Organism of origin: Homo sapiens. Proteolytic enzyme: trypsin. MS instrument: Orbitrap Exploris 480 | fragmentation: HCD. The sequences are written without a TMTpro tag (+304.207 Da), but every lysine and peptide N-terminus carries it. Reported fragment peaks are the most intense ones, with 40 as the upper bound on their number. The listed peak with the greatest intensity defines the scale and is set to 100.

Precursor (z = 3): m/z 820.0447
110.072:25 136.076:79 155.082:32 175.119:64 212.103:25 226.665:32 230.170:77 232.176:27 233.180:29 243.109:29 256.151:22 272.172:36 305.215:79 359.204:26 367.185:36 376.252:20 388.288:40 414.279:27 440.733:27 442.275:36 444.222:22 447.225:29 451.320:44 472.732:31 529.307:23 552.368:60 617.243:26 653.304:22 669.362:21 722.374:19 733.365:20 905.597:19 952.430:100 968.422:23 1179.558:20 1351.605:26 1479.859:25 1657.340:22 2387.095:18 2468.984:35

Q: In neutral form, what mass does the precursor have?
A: The m/z less the proton mass (1.00728), all multiplied by 3, is 2457.112 Da.

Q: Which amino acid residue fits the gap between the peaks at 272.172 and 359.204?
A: The gap is 87.032, which matches serine (S), residue mass 87.032.

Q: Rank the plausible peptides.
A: HSM[Oxidation]GPGGYGDNLGGGQMYSPR (0.99)

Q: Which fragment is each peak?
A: immonium H at 110.072, immonium Y at 136.076, internal-GP at 155.082, y1 at 175.119, internal-GPG at 212.103, internal-GGQ at 243.109, b2-H2O^2 at 256.151, y2 at 272.172, intact tag at 305.215, y3 at 359.204, b4^2 at 367.185, a1 at 414.279, b1 at 442.275, b6^2 at 444.222, b7^2 at 472.732, b2 at 529.307, y5 at 653.304, b4-CH4SO at 669.362, b4 at 733.365, y9 at 952.430, y11 at 1179.558, y13 at 1351.605

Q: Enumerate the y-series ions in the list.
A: y1, y2, y3, y5, y9, y11 and y13.

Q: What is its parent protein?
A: Pre-B-cell leukemia transcription factor 2 (PBX2, P40425), residues 377 to 397.

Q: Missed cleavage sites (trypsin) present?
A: No site was missed.

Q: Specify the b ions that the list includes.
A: b1, b2, b4, b6 and b7.